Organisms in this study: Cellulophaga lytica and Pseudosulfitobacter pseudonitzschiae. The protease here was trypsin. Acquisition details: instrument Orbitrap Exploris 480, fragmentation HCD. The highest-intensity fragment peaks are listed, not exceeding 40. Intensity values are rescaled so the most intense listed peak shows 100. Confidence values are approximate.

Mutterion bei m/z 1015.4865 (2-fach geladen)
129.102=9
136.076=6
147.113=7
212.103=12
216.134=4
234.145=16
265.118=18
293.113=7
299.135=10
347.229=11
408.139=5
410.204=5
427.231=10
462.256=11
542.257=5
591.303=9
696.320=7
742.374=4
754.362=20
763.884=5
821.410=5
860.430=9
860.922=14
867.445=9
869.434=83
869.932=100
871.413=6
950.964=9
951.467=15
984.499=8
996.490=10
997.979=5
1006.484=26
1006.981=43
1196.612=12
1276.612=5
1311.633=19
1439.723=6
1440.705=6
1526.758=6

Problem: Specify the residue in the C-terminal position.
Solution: Lysine, K.

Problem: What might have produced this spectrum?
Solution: EYPNSKDSLEIYEDLSK (0.99)

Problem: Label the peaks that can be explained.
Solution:
  147.113 y1
  234.145 y2
  347.229 y3
  462.256 y4
  591.303 y5
  754.362 y6
  867.445 y7
  996.490 y8
  1196.612 y10
  1311.633 y11
  1439.723 y12
  1526.758 y13
  763.884 y13++
  869.434 y15++
  950.964 y16++
  293.113 b2
  1276.612 b11
  129.102 y1-H2O
  216.134 y2-H2O
  860.430 y15-H2O++
  860.922 y15-NH3++
  265.118 a2
  1006.484 precursor-H2O++
  1006.981 precursor-NH3++
  212.103 internal-PN
  299.135 internal-PNS
  408.139 internal-YED
  427.231 internal-PNSK
  542.257 internal-PNSKD
  136.076 Imm-Y
  869.932 y15++ 13C
  951.467 y16++ 13C

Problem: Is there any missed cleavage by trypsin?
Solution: The count is 1, after K6.

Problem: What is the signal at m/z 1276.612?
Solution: m/z 1276.612, ion b11, the first 11 residues (EYPNSKDSLEI), charge 1+.

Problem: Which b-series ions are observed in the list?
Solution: b2 and b11.

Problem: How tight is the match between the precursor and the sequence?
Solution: Calc. m/z 1015.4837, error +2.8 ppm.